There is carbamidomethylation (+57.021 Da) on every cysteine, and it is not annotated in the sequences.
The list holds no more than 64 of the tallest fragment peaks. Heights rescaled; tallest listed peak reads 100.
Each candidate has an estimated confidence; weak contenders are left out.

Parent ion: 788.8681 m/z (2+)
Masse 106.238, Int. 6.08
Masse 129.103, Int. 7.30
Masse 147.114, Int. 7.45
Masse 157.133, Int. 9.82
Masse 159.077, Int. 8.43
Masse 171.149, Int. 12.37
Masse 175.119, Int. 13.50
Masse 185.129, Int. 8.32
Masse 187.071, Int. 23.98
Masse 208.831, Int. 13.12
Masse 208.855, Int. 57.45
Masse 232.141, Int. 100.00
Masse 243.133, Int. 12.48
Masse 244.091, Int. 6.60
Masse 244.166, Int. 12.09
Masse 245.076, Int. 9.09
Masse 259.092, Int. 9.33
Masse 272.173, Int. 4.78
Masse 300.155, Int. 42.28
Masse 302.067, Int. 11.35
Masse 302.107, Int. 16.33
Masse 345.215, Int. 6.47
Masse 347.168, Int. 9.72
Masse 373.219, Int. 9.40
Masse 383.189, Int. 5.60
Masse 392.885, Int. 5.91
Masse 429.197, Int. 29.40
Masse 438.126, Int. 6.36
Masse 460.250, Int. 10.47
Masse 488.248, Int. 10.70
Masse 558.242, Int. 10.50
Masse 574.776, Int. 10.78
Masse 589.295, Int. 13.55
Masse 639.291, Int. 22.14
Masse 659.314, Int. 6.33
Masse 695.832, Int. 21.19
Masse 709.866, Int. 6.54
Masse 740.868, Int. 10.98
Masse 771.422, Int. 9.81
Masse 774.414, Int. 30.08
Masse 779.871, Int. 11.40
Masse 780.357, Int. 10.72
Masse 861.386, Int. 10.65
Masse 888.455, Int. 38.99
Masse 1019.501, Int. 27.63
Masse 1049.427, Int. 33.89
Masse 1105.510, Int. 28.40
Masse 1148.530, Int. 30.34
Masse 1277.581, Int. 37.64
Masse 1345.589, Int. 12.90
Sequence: DAIEEMNGKELDGR
Confidence: confident, 99%
Modified residues: none | Formula: C63H105N19O26S | Theoretical neutral mass: 1575.7199 Da | Mass error: +1.1 ppm | Intensity explained: 64% | Bond coverage: 11 of 13 | Precursor neutral mass: 1575.722 Da
Fragment assignments:
- y1, 175.12
- y2, 232.14
- y3, 347.17
- y4, 460.25
- y5, 589.30
- y7, 774.41
- y8, 888.46
- y9, 1019.50
- y10, 1148.53
- y10(2+), 574.78
- y11, 1277.58
- y11(2+), 639.29
- y12(2+), 695.83
- b2, 187.07
- b3, 300.16
- b4, 429.20
- b5, 558.24
- b12, 1345.59
- a2, 159.08
- precursor-H2O(2+), 779.87
- precursor-NH3(2+), 780.36
- internal-AI-CO, 157.13
- internal-AI, 185.13
- internal-IE, 243.13
- internal-EE, 259.09

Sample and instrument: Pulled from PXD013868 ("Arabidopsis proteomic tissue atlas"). The sample was taken from Arabidopsis thaliana. Experimental condition: strain: Columbia-0; genotype: wild type. Proteins were subjected to digestion with trypsin. MS2 spectra: HCD, acquired on Q Exactive HF.